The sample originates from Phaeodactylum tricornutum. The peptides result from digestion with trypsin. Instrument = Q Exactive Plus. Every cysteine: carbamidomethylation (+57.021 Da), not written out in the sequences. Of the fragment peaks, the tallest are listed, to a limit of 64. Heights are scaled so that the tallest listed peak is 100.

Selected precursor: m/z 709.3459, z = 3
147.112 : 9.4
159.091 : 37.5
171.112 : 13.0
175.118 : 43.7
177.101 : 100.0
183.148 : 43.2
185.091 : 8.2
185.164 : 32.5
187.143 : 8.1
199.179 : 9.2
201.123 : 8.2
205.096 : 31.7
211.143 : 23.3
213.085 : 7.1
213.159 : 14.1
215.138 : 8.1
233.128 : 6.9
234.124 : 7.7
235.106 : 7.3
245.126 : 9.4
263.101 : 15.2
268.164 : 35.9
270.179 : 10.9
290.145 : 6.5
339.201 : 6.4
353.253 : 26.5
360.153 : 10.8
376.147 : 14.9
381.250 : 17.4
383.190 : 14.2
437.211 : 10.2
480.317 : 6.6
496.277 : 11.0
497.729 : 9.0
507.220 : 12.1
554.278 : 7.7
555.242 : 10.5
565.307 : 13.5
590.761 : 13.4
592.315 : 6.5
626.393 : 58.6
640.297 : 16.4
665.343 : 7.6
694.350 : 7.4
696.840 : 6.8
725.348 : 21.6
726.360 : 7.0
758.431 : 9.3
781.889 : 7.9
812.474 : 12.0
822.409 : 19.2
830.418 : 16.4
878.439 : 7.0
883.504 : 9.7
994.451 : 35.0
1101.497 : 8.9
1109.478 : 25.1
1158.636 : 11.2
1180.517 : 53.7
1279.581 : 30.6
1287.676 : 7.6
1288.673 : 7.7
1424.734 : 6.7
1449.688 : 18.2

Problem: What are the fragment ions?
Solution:
* 175.12 = y1 +R
* 290.15 = y2 +D
* 437.21 = y3 +F
* 565.31 = y4 +K
* 694.35 = y5 +E
* 822.41 = y6 +Q
* 994.45 = y8 +GD
* 497.73 = y8++
* 1109.48 = y9 +D
* 555.24 = y9++
* 1180.52 = y10 +A
* 590.76 = y10++
* 1279.58 = y11 +V
* 640.30 = y11++
* 696.84 = y12++ +L
* 1449.69 = y13 +G
* 725.35 = y13++
* 781.89 = y14++ +L
* 830.42 = y15++ +P
* 205.10 = b2 +GF
* 177.10 = a2
* 171.11 = internal LG
* 183.15 = internal PL-CO
* 185.09 = internal DP-CO
* 185.16 = internal LV-CO
* 211.14 = internal PL
* 213.09 = internal DP
* 213.16 = internal LV
* 235.11 = internal FD-CO
* 263.10 = internal FD
* 268.16 = internal PLG
* 270.18 = internal GLV
* 360.15 = internal FDP
* 381.25 = internal PLGL
* 383.19 = internal DPLG
* 480.32 = internal PLGLV
* 507.22 = internal FFDP

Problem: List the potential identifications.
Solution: GFFDPLGLVADGDQEKFDR - 99%

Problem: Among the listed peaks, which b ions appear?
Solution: b2.

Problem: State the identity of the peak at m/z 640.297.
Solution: For m/z 640.297, the assignment is y11++: the last 11 residues (VADGDQEKFDR), charge 2+.

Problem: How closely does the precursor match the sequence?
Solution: m/z (calc) = 709.3445; error = +2.0 ppm.